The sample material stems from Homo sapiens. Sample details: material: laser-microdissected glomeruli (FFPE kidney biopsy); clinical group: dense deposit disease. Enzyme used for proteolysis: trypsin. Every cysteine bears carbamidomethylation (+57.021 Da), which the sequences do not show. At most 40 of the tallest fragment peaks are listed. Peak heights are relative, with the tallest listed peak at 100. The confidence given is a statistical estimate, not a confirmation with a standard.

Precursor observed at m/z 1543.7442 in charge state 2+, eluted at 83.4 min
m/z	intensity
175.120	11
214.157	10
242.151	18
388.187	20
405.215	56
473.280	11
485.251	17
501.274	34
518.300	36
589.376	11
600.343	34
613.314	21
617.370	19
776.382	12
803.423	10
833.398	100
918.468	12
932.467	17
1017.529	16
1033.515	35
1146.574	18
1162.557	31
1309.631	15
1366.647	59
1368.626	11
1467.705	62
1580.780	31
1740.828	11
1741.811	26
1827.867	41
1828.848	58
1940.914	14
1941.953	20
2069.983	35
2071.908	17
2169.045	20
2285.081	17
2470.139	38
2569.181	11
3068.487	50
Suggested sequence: QLYLVGEDVEISCLTGFETVGYQYFR
Est. probability: 0.99
Precursor error: -0.1 ppm; Backbone bonds with an ion: 21 of 25; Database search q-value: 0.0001; Observed mass: 3085.474 Da; Residues whose order the peaks leave open: Q1-L2, G6-D8, Y24-F25
Labelled peaks:
175.120	11	y1
214.157	10	a2
242.151	18	b2
388.187	20	b3-NH3
405.215	56	b3
473.280	11	?
485.251	17	y3
501.274	34	b4-NH3
518.300	36	b4
589.376	11	a5
600.343	34	b5-NH3
613.314	21	y4
617.370	19	b5
776.382	12	y5
803.423	10	?
833.398	100	y6
918.468	12	b8
932.467	17	y7
1017.529	16	b9
1033.515	35	y8
1146.574	18	b10
1162.557	31	y9
1309.631	15	y10
1366.647	59	y11
1368.626	11	?
1467.705	62	y12
1580.780	31	y13
1740.828	11	y14
1741.811	26	?
1827.867	41	y15
1828.848	58	?
1940.914	14	y16
1941.953	20	?
2069.983	35	y17
2071.908	17	?
2169.045	20	y18
2285.081	17	?
2470.139	38	y21
2569.181	11	y22
3068.487	50	?